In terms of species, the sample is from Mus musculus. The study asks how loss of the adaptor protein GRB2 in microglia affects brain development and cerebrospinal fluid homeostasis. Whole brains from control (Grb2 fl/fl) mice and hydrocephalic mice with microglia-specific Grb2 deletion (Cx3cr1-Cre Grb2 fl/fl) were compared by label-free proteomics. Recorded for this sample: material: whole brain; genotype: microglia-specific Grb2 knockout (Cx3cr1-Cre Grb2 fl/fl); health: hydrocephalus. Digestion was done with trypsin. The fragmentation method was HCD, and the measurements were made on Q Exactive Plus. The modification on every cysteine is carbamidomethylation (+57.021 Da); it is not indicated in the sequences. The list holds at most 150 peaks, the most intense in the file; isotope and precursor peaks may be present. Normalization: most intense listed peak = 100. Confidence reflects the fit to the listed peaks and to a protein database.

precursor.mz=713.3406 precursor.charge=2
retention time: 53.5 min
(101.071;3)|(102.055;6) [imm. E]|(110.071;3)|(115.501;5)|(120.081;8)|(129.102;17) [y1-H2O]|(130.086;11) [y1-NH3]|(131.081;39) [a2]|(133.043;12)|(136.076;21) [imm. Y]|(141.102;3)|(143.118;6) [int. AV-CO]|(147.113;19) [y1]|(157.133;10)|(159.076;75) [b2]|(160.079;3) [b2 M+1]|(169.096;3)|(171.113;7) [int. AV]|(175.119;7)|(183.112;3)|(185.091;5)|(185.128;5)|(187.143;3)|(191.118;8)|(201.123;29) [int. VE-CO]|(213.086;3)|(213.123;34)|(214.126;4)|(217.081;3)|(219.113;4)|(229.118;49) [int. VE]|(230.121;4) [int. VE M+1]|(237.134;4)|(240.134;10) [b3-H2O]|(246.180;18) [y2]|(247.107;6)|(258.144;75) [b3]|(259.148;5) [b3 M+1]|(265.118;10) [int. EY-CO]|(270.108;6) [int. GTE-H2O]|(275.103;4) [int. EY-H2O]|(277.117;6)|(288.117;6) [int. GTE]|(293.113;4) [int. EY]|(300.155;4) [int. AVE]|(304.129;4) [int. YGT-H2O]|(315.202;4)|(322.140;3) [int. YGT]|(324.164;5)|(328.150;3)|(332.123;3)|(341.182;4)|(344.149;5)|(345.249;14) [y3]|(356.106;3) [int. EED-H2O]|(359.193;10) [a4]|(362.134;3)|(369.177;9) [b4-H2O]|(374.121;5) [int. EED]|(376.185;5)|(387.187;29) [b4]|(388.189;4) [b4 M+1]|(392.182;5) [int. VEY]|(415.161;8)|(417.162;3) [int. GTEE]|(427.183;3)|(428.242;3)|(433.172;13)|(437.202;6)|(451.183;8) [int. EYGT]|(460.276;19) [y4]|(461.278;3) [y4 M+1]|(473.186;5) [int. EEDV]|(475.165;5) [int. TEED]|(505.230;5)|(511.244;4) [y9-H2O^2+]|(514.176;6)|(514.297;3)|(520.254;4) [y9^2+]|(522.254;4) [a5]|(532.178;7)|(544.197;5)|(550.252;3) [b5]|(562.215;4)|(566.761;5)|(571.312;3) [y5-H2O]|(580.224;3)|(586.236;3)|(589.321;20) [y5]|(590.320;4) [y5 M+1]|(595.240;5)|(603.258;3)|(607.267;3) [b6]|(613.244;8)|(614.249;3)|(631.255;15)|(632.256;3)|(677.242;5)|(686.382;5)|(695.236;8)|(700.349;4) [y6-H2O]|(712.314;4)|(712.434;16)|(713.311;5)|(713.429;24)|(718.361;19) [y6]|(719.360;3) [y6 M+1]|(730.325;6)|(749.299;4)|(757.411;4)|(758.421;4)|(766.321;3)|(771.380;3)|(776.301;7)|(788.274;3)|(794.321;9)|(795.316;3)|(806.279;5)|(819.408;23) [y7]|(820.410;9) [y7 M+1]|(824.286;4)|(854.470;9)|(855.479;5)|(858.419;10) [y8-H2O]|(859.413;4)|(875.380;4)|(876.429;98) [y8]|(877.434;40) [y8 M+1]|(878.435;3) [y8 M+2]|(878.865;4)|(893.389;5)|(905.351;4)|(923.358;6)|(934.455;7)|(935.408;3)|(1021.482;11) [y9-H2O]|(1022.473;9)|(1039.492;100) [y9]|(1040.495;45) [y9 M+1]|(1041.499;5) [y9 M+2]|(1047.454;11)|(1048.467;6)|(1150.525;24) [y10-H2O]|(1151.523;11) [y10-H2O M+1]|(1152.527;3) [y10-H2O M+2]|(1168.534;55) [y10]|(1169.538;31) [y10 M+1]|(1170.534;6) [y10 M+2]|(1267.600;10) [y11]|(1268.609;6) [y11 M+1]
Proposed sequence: SAVEYGTEEDVVK (very strong)
Formula: C61H96N14O25 | Precursor error: -0.3 ppm | Matched intensity: 70% | Backbone bonds with an ion: 11 of 12 | Protein: Neurobeachin (Nbea, Q9EPN1) | Organism: Mus musculus | Order not shown by the fragments: S1-A2